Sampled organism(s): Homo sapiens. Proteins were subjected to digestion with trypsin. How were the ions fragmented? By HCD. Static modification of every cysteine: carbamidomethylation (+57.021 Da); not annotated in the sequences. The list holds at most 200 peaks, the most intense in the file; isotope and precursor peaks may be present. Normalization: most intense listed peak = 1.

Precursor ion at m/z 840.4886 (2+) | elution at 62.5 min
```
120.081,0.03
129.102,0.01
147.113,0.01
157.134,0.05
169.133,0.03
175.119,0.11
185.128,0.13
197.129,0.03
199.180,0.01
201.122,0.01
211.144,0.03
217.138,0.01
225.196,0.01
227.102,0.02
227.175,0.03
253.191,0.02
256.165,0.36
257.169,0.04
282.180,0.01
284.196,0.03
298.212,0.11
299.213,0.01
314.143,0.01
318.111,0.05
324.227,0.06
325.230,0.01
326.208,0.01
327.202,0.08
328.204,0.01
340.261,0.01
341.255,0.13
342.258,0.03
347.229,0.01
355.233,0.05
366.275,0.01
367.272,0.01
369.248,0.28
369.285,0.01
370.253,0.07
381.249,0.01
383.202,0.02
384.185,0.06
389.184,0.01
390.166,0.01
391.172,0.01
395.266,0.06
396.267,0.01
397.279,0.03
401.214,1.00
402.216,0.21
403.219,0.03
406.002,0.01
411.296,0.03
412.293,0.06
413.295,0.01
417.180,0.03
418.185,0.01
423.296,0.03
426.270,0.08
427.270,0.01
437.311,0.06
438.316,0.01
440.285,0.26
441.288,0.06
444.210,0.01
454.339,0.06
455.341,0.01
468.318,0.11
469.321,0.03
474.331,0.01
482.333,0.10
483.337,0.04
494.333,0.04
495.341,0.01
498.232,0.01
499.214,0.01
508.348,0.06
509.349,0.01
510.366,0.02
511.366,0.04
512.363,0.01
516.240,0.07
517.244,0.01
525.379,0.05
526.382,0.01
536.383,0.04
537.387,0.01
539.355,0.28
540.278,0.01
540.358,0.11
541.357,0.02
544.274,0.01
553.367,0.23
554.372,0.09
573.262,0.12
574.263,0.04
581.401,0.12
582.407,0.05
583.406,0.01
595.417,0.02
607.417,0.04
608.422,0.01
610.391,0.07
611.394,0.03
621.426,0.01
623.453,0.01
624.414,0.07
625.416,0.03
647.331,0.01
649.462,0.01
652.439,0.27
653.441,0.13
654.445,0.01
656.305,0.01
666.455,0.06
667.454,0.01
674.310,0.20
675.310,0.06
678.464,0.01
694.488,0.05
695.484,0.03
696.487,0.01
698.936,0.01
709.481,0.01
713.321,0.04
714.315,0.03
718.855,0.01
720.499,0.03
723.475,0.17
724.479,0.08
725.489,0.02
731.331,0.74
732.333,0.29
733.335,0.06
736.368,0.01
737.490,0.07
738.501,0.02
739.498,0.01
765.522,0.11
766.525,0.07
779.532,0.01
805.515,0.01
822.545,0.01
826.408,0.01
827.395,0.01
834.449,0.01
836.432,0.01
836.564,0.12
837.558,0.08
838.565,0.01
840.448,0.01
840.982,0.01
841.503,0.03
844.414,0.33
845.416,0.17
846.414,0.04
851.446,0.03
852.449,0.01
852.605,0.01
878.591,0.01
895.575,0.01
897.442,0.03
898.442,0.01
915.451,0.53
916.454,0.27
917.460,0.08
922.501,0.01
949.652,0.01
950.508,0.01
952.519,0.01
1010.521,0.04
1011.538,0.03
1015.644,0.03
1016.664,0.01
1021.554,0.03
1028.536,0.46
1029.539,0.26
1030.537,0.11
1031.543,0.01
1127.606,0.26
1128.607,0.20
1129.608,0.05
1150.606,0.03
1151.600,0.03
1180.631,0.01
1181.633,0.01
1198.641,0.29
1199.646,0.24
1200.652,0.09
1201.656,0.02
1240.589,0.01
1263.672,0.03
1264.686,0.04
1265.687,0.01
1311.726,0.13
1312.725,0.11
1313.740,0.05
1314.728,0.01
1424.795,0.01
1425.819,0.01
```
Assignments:
175.119 y1
401.214 y3
516.240 y4
573.262 y5
674.310 y6
731.331 y7
844.414 y8
915.451 y9
1028.536 y10
1127.606 y11
1198.641 y12
1311.726 y13
185.128 b2
256.165 b3
369.248 b4
482.333 b5
553.367 b6
652.439 b7
765.522 b8
836.564 b9
949.652 b10
383.202 y3-H2O
384.185 y3-NH3
498.232 y4-H2O
499.214 y4-NH3
656.305 y6-H2O
713.321 y7-H2O
826.408 y8-H2O
827.395 y8-NH3
897.442 y9-H2O
1010.521 y10-H2O
1180.631 y12-H2O
157.134 a2
341.255 a4
454.339 a5
525.379 a6
199.180 int. LL-CO
227.102 int. PE
227.175 int. LL
284.196 int. LAV
298.212 int. ALL
355.233 int. AVLA
397.279 int. LLAV
257.169 b3 iso1
299.213 int. ALL iso1
342.258 a4 iso1
370.253 b4 iso1
402.216 y3 iso1
403.219 y3 iso2
455.341 a5 iso1
483.337 b5 iso1
517.244 y4 iso1
526.382 a6 iso1
554.372 b6 iso1
574.263 y5 iso1
653.441 b7 iso1
654.445 b7 iso2
675.310 y6 iso1
732.333 y7 iso1
733.335 y7 iso2
766.525 b8 iso1
845.416 y8 iso1
846.414 y8 iso2
898.442 y9-H2O iso1
916.454 y9 iso1
917.460 y9 iso2
1029.539 y10 iso1
1030.537 y10 iso2
1031.543 y10 iso3
1128.607 y11 iso1
1129.608 y11 iso2
1181.633 y12-H2O iso1
1199.646 y12 iso1
1200.652 y12 iso2
1201.656 y12 iso3
1312.725 y13 iso1
1313.740 y13 iso2
Putative peptide: LAALLAVLALGTGDPER, 0.99
Molecular formula: C75H130N20O23; Calculated mass: 1678.9618 Da; Share of listed intensity explained: 72%; Stretches of unproven order: L1-A2, P15-E16